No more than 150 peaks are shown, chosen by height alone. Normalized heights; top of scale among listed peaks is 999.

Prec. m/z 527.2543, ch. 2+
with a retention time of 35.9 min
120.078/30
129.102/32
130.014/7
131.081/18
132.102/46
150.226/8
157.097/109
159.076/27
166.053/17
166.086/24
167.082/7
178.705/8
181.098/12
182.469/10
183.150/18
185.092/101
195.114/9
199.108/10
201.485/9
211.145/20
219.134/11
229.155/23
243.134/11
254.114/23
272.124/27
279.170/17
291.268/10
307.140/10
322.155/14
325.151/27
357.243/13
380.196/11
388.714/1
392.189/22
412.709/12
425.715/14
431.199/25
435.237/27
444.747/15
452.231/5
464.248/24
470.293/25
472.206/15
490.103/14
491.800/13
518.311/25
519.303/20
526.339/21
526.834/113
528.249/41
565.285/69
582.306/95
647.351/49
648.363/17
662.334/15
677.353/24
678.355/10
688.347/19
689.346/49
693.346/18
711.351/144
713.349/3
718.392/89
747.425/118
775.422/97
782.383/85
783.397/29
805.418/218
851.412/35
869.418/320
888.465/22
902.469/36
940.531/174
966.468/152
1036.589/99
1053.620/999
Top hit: SPSAEFLRM[+15.9949]
Assignment confidence: very strong
Calculated monoisotopic mass: 1052.4961 Da | Precursor mass error: -1.9 ppm | Matched intensity: 42% | Backbone bonds with an ion: 8 of 8 | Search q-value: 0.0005 | Protein match: Tyrosine-protein kinase JAK3 (JAK3, P52333) | Protein positions: 1029-1037 | Protein's organism: Homo sapiens | Neutral mass: 1052.494 Da | Stretches of unproven order: none
Labelled peaks:
m/z 869.42: y7
m/z 805.42: y7-CH4SO
m/z 966.47: y8
m/z 711.35: y5
m/z 157.10: a2
m/z 185.09: b2
m/z 582.31: y4
m/z 718.39: y6-CH4SO
m/z 782.38: y6
m/z 565.29: y4-NH3
m/z 647.35: y5-CH4SO
m/z 902.47: y8-CH4SO
m/z 851.41: y7-H2O
m/z 120.08: immonium F
m/z 435.24: y3
m/z 325.15: b4-H2O
m/z 272.12: b3
m/z 518.31: y4-CH4SO
m/z 254.11: b3-H2O
m/z 888.47: b8
m/z 693.35: y5-H2O
m/z 166.05: y1
m/z 472.21: b5
m/z 322.16: y2
m/z 167.08: b2-H2O

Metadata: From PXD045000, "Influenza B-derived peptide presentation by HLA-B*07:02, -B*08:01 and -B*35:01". Organism of origin: Homo sapiens. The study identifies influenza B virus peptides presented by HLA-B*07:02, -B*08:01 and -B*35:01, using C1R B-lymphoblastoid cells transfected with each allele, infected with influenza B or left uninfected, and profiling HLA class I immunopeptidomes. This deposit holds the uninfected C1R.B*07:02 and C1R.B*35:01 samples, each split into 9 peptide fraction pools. Sample conditions: strain: C1R.B*07:02; material: B-lymphoblastoid cells; genotype: transfected with HLA-B*07:02; treatment: uninfected; extract: HLA class I peptides immunopurified with W6/32 antibody; fraction: pool 2. Take into account that no protease digestion was applied to these peptides. Instrument | Q Exactive.